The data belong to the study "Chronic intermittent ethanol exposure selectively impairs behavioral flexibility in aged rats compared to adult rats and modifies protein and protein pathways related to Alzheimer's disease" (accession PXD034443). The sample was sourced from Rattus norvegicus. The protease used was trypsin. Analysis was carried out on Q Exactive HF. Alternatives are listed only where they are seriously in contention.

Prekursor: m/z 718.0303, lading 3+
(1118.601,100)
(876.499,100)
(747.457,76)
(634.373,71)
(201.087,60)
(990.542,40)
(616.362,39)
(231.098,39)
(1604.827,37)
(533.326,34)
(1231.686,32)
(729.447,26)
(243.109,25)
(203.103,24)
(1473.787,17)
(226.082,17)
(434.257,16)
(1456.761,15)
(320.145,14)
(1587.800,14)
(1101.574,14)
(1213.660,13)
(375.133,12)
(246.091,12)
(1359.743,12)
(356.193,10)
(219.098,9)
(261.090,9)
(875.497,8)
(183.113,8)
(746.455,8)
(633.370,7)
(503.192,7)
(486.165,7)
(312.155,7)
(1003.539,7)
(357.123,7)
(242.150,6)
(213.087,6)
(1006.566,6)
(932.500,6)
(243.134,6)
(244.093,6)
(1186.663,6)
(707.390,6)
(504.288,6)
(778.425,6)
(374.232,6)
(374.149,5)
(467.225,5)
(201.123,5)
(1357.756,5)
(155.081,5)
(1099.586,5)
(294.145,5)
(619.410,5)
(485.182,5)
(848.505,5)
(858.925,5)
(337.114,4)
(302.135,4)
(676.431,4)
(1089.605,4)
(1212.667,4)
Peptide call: [+304.2071]-EVTLENQLQNMEVTEA
Probability correct: 0.99
Modifications: a TMTpro tag on the N-terminus; Elemental formula: C84[13C]7H151N21[15N]2O34S; Precursor mass error: +0.0 ppm; Intensity explained: 86%; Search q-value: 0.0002
Identified fragments:
- 183.113: int VT-H2O
- 201.087: y2-H2O
- 201.123: int VT
- 203.103: int TE-CO
- 213.087: int TE-H2O
- 219.098: y2
- 226.082: int EN-H2O
- 231.098: int TE
- 242.150: int QL
- 243.109: int NQ
- 243.134: int LE
- 244.093: int EN
- 246.091: int NM
- 261.090: int ME
- 302.135: y3-H2O
- 320.145: y3
- 356.193: int NQL
- 357.123: int NME-H2O
- 374.149: int QNM
- 375.133: int NME
- 434.257: b1
- 503.192: int QNME
- 533.326: b2
- 616.362: b3-H2O
- 634.373: b3
- 729.447: b4-H2O
- 747.457: b4
- 848.505: a5
- 876.499: b5
- 990.542: b6
- 1101.574: b7-NH3
- 1118.601: b7
- 1231.686: b8
- 1359.743: b9
- 1456.761: b10-NH3
- 1473.787: b10
- 1587.800: b11-NH3
- 1604.827: b11